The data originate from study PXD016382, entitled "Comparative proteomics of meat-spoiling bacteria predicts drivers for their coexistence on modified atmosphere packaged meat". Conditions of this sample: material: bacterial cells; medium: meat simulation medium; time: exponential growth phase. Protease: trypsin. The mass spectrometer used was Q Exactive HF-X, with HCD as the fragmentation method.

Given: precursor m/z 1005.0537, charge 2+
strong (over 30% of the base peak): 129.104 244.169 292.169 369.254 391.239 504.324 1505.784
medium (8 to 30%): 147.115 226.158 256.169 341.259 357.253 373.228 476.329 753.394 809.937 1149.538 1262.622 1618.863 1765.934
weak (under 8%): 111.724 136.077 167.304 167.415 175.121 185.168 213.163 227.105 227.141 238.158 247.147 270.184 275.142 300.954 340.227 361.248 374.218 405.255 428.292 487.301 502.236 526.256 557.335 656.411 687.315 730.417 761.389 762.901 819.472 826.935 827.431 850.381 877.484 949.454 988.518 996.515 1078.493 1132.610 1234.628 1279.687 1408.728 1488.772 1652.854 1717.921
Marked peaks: 147.115 [y_1]; 244.169 [y_2]; 357.253 [y_3]; 428.292 [y_4]; 557.335 [y_5]; 656.411 [y_6]; 819.472 [y_7]; 1132.610 [y_10]; 1279.687 [y_11]; 1408.728 [y_12]; 1505.784 [y_13]; 753.394 [y_13^2+]; 1618.863 [y_14]; 809.937 [y_14^2+]; 1717.921 [y_15]; 292.169 [b_2]; 391.239 [b_3]; 504.324 [b_4]; 730.417 [b_6]; 877.484 [b_7]; 1652.854 [b_14]; 826.935 [b_14^2+]; 1765.934 [b_15]; 129.104 [y_1-18]; 226.158 [y_2-18]; 227.141 [y_2-17]; 340.227 [y_3-17]; 275.142 [b_2-17]; 373.228 [b_3-18]; 487.301 [b_4-17]; 988.518 [b_8-17]; 476.329 [a_4]; 185.168 [internal VI-28]; 213.163 [internal VI]; 227.105 [internal PE]; 341.259 [internal KVI]; 502.236 [internal PEFQ]; 687.315 [internal PEFQGQ]; 136.077 [imm. Y]; 827.431 [b_14^2+ M+1]
Best hit: YKVIPEFQGQYVEALPK (prob. 0.99)
Modified residues: none
Theoretical neutral mass: 2008.0670 Da
Bonds covered: 13 of 16
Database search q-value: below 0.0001
Observed mass: 2008.093 Da
Residues the ladder does not order: Y1-K2, Q8-Q10